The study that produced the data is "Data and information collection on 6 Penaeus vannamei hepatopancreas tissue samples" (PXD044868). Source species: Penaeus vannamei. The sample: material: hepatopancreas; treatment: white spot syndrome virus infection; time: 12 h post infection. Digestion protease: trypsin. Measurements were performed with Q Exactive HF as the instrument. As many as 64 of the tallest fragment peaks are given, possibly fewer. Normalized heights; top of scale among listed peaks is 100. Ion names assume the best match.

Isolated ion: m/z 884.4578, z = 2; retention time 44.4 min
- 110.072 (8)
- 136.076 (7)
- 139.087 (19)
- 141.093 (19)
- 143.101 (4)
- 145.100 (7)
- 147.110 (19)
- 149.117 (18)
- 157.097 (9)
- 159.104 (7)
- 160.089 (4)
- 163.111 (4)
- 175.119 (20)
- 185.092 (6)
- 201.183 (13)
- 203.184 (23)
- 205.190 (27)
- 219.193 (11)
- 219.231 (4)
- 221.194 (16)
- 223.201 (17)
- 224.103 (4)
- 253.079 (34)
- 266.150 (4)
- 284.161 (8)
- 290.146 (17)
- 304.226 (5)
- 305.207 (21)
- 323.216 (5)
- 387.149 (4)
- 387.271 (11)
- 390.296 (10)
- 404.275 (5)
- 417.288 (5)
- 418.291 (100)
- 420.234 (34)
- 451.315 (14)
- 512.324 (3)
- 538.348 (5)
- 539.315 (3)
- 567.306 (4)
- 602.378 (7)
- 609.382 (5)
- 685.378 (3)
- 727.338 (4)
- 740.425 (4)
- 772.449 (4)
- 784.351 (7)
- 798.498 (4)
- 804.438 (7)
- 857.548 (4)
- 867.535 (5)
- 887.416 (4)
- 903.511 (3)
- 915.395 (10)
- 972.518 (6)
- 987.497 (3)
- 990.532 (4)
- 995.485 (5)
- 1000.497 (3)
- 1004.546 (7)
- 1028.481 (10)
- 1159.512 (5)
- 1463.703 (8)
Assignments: 420.234 (b1), 451.315 (y1), 538.348 (y2), 539.315 (a2), 567.306 (b2), 609.382 (y3), 727.338 (b3), 740.425 (y4), 784.351 (b4), 915.395 (b5), 1028.481 (b6), 1159.512 (b7)
Top hit: [iTRAQ8plex]-DFC[Carbamidomethyl]GMLMASK[iTRAQ8plex], 99%
Chemical formula: C62[13C]14H126N18[15N]2O21S3
Calculated monoisotopic mass: 1766.8979 Da
Precursor mass error: +1.8 ppm
Matched intensity: 15%
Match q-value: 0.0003
From protein: Sphingomyelin phosphodiesterase (C7M84_010763, A0A423T323)
Protein positions: 149-158
Species: Penaeus vannamei
Neutral mass: 1766.901 Da
Residues whose order the peaks leave open: none